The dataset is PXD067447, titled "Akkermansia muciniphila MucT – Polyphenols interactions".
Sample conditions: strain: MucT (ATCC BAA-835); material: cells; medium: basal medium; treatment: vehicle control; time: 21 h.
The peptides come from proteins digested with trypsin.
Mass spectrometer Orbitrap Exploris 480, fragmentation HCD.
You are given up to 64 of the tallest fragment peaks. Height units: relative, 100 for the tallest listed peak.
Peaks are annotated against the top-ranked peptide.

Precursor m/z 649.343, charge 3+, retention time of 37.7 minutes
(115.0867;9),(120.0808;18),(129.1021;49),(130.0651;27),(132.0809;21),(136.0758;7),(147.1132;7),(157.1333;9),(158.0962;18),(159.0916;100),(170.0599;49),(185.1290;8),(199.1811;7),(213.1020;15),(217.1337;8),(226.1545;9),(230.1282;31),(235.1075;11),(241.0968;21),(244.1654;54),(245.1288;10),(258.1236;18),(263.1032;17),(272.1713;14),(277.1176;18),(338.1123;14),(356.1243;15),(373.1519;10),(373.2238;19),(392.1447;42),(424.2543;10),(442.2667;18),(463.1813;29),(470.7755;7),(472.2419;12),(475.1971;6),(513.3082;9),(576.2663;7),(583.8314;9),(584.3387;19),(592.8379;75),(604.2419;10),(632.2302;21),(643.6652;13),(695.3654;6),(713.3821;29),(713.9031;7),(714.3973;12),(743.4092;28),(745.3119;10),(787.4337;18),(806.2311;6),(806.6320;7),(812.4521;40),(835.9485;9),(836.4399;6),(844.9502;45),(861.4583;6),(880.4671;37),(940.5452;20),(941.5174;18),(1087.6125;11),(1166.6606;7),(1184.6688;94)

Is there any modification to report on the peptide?
Negative.

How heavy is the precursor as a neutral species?
It comes to 1945.007 Da, via (m/z − 1.00728) × 3.

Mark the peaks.
y1 +K 147.1132
y2 +P 244.1654
y4 +PT 442.2667
y5 +A 513.3082
y6 +A 584.3387
y7 +E 713.3821
y8 +V 812.4521
y9 +K 940.5452
y9(2+) 470.7755
y10 +F 1087.6125
y11 +P 1184.6688
y11(2+) 592.8379
y13(2+) +EI 713.9031
y14(2+) +F 787.4337
y15(2+) +D 844.9502
y16(2+) +A 880.4671
b2 +WA 258.1236
b3 +D 373.1519
y1-H2O 129.1021
y2-H2O 226.1545
y4-H2O 424.2543
y7-H2O 695.3654
y11-H2O 1166.6606
y11-H2O(2+) 583.8314
y15-H2O(2+) 835.9485
y15-NH3(2+) 836.4399
a2 230.1282
precursor-NH3(3+) 643.6652
int(PF-CO) 217.1337
int(DF-CO) 235.1075
int(PF) 245.1288
int(DF) 263.1032
int(FE) 277.1176
int(PFK) 373.2238
int(DFE) 392.1447
int(ADFE) 463.1813
F immonium 120.0808
W immonium 159.0916

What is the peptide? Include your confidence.
WADFEIPFKVEAAPTPK
Conf.: near certain
Other candidates: none in contention

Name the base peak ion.
The annotation at m/z 159.0916 is W immonium, which stands for the immonium ion of tryptophan.

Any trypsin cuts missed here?
1 in total, after K9.